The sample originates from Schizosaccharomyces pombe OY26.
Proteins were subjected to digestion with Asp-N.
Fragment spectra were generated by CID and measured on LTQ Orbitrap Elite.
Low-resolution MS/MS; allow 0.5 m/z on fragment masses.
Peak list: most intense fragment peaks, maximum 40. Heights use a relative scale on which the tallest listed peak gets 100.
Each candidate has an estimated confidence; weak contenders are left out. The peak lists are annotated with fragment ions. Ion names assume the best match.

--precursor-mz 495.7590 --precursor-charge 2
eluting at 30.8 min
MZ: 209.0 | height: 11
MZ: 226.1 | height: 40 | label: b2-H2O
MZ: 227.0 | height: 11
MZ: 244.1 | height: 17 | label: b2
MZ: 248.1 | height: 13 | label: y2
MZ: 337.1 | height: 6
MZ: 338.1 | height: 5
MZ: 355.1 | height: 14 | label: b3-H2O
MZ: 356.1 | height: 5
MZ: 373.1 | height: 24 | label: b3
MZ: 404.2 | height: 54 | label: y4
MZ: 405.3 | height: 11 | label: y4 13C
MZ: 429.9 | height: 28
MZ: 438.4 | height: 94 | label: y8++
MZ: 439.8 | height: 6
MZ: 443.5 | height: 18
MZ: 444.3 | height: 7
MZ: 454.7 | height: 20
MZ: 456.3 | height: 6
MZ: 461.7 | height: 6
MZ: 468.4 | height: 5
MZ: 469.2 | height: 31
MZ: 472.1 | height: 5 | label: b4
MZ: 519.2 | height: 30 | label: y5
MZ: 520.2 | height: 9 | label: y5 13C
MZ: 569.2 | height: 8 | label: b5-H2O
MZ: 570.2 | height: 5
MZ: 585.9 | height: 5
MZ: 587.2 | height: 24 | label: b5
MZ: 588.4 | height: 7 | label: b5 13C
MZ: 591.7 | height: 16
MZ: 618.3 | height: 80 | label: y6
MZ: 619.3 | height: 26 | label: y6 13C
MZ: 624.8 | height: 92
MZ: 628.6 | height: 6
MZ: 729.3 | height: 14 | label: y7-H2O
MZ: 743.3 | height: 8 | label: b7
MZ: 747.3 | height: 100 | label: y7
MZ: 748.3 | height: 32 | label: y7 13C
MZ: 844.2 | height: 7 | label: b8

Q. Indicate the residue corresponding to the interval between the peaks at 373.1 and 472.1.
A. Delta = 99.0; match: valine (V) (residue mass 99.1).

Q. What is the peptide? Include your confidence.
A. DKEVDGVTK (prob. 0.99)

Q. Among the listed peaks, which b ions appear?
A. b2, b3, b4, b5, b7 and b8.